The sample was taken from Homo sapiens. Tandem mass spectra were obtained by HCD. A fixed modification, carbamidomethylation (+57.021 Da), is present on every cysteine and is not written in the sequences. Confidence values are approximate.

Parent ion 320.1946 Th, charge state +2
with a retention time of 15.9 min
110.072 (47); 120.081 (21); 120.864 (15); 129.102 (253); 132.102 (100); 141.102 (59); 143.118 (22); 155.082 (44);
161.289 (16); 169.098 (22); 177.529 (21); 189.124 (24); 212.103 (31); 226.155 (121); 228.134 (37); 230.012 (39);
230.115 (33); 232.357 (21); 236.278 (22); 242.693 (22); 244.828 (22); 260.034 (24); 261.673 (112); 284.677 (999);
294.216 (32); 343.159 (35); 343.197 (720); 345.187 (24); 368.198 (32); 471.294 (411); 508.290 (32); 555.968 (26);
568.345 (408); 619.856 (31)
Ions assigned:
132.102: y1
141.102: a2
155.082: internal PG
169.098: b2
189.124: y2
212.103: internal PGG
226.155: internal PK
228.134: y3-H2O
284.677: y6²⁺
343.197: y4
471.294: y5
508.290: b6
568.345: y6
Rank 1: APKPGGL
Conf.: very high, 98%
Matched intensity: 78%
Bond coverage: 5 of 6
Species: Homo sapiens
Precursor neutral mass: 638.375 Da
Stretches of unproven order: P4-G5